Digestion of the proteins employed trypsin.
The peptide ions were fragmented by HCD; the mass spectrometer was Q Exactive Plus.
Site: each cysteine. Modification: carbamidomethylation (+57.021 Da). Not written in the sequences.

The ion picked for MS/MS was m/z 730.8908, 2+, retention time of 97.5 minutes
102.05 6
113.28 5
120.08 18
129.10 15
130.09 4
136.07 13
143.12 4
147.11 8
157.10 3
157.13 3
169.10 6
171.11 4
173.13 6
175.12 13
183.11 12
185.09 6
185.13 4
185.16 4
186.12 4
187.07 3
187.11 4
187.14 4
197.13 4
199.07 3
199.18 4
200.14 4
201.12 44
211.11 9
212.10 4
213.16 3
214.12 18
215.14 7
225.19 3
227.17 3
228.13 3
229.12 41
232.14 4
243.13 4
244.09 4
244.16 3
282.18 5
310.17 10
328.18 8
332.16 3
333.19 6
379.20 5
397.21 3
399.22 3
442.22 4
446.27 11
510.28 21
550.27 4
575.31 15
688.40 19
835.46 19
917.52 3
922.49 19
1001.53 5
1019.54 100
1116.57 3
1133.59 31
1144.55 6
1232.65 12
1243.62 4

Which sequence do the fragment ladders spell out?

Precursor (2+) at m/z 730.8908: neutral mass 1459.767 Da.

y ions, from the C-terminus, starting at water plus a proton (19.018):
y1 175.12: +156.10 = R
y2 232.14: +57.02 = G
y3 333.19: +101.05 = T
y4 446.27: +113.08 = L/I
y5 575.31: +129.04 = E
y6 688.40: +113.09 = L/I
y7 835.46: +147.06 = F
y8 922.49: +87.03 = S
y9 1019.54: +97.05 = P
y10 1133.59: +114.05 = N
y11 1232.65: +99.06 = V
MH+ exceeds the last y ion by 228.12, corresponding to tentatively D + L/I, or E + V, order unknown

b ladder (N-terminus first), start = proton (1.007):
b2 229.12: +228.11 = tentatively D + L/I, or E + V, or M + P, order unknown
b3 328.18: +99.06 = V
b4 442.22: +114.04 = N

That gives [gap 228.11]VNPSFLELTGR; these steps do not settle the rest. Each L may be isoleucine.

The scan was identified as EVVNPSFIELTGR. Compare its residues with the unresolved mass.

The gap of 228.11 is EV, calculated 228.111.
The whole peptide comes to 1459.767 Da, against 1459.767 measured.

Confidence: near certain
Fragment ions:
102.05 a1
120.08 imm. F
157.10 int. PS-CO
175.12 y1
185.09 int. PS
186.12 int. VN-CO
187.14 int. LT-CO
197.13 int. LT-H2O
201.12 a2
211.11 b2-H2O
212.10 int. NP
214.12 int. VN
215.14 int. LT
229.12 b2
232.14 y2
243.13 int. IE
310.17 b3-H2O
328.18 b3
332.16 int. PSF
333.19 y3
442.22 b4
446.27 y4
510.28 y9++
575.31 y5
688.40 y6
835.46 y7
922.49 y8
1001.53 y9-H2O
1019.54 y9
1116.57 y10-NH3
1133.59 y10
1232.65 y11